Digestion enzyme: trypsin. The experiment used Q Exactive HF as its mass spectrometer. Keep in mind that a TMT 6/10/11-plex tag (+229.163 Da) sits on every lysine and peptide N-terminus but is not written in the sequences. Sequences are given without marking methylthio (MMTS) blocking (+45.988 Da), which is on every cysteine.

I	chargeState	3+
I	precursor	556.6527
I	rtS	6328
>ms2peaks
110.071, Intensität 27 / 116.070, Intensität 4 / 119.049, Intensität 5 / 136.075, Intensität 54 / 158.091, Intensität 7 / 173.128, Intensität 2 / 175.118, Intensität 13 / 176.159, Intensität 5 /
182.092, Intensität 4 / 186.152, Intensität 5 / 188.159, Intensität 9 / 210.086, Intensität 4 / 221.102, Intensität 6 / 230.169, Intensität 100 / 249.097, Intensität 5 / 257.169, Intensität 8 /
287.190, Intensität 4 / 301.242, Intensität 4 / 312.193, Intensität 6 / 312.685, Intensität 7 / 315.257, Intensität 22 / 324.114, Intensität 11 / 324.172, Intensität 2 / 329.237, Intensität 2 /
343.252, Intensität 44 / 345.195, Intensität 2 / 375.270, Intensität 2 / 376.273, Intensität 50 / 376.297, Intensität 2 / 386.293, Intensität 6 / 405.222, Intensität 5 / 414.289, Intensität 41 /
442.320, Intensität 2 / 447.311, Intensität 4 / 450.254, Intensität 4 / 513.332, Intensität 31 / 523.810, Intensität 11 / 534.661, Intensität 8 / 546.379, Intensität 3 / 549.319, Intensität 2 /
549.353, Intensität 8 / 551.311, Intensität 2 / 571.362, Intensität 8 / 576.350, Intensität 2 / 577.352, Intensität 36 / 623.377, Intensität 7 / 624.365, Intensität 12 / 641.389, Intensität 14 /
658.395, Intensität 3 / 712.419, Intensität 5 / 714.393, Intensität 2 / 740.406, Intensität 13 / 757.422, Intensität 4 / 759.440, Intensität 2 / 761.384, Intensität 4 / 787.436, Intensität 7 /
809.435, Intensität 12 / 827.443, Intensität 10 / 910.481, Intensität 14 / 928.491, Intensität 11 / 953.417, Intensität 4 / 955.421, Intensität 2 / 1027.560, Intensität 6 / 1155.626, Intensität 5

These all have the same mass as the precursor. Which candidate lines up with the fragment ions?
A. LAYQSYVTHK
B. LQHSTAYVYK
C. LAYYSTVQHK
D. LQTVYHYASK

LAYYSTVQHK, candidate C. The b and y ion matches total 7 for A, 2 for B, 12 for C and 2 for D.

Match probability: 99%
Fragment matches: 376.273 y1, 513.332 y2, 257.169 y2++, 641.389 y3, 343.252 b1, 414.289 b2, 577.352 b3, 740.406 b4, 827.443 b5, 928.491 b6, 1027.560 b7, 1155.626 b8, 623.377 y3-H2O, 624.365 y3-NH3, 312.685 y3-NH3++, 809.435 b5-H2O, 910.481 b6-H2O, 315.257 a1, 386.293 a2, 549.353 a3, 712.419 a4, 110.071 H immonium, 136.075 Y immonium, 230.169 intact tag